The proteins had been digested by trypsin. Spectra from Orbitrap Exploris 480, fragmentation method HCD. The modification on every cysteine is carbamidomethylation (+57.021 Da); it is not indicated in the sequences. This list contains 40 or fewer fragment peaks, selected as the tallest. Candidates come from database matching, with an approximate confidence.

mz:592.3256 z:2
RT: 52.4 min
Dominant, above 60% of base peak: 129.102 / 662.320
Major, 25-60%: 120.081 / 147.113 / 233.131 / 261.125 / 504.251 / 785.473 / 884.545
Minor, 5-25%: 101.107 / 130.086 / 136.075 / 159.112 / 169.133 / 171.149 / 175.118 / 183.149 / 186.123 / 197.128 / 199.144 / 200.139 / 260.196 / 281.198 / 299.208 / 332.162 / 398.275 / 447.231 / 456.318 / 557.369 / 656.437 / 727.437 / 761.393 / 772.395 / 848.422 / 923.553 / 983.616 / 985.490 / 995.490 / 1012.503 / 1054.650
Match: VVNVDQSPLGR
Assignment confidence: strong
Runners-up: -
Modifications: none
Elemental formula: C50H86N16O17
Mass error: +0.8 ppm
Share of listed intensity explained: 7%
Backbone bonds with an ion: 3 of 10
Neutral mass: 1182.637 Da
Stretches of unproven order: N3-V4, D5-G10
Labelled peaks:
| m/z | ion |
|---|---|
| 175.118 | y1 |
| 772.395 | y7 |
| 985.490 | y9 |
| 199.144 | b2 |
| 171.149 | a2 |
Likely also present: KAVVEVTPVLK, charge 2, m/z 591.88; its peaks: y1 147.113, b2 200.139, y2 260.196, b3 299.208, b4 398.275, y4 456.318, y5 557.369, y6 656.437, b7 727.437, y7 785.473, y8 884.545, b9 923.553, y9 983.616, y10 1054.650